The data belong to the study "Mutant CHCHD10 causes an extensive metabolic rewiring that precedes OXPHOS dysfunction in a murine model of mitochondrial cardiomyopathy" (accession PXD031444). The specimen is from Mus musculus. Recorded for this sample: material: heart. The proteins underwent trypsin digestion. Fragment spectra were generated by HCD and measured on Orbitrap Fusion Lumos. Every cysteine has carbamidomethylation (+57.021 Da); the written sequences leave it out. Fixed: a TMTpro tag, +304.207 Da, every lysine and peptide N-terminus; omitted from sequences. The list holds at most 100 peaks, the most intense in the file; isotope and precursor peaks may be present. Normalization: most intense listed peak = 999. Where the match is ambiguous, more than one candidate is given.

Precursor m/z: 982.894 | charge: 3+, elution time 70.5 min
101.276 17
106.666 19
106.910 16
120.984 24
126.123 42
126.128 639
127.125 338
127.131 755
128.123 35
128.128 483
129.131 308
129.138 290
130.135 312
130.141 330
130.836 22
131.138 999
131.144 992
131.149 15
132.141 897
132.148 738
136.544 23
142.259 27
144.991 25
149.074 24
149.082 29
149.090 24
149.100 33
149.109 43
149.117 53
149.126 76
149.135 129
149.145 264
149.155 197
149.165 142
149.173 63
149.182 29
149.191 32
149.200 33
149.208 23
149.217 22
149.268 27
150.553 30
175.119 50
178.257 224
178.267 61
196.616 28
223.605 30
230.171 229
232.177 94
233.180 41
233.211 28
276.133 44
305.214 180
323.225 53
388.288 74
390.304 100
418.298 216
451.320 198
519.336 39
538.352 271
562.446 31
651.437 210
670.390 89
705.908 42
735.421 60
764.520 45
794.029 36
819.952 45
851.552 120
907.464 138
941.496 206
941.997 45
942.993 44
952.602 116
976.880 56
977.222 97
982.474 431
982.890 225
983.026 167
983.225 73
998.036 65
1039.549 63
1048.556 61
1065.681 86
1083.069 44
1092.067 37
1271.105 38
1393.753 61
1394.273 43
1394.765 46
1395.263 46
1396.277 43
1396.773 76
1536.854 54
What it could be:
1) ISTEGDKANNQDLTSLLSK - 99%
Chemical formula: C108[13C]21H219N27[15N]6O43
Calculated mass: 2945.6491 Da
Matched intensity: 74%
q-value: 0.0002
Organism: Mus musculus
Order not fixed by the main ion series: S2-E4, G5-D6, Q11-D12
Fragment ions: reporter ion (131.14); reporter ion (131.14); reporter ion (132.14); reporter ion (127.13); reporter ion (132.15); reporter ion (126.13); reporter ion (128.13); reporter ion (127.13); reporter ion (130.14); reporter ion (130.14); reporter ion (129.13); reporter ion (129.14); y2 (538.35); p(3+) (982.89); b1 (418.30); y3 (651.44); b12(2+) (941.50); y1 (451.32); intact tag (305.21); b6 (907.46); y5 (851.55); y6 (952.60); a1 (390.30); p-18(3+) iso1 (977.22); b7(2+) (670.39); y7 (1065.68); p(3+) iso1 (983.23); b13(2+) (998.04); b14-18(2+) (1039.55); b14(2+) (1048.56); b4 (735.42); p-18(3+) (976.88); y11 (1536.85); y4 (764.52); b12(2+) iso1 (942.00); b10(2+) (819.95); b15-18(2+) (1083.07); reporter ion (126.12); b8(2+) (705.91); b15(2+) (1092.07); reporter ion (128.12); reporter ion (131.15)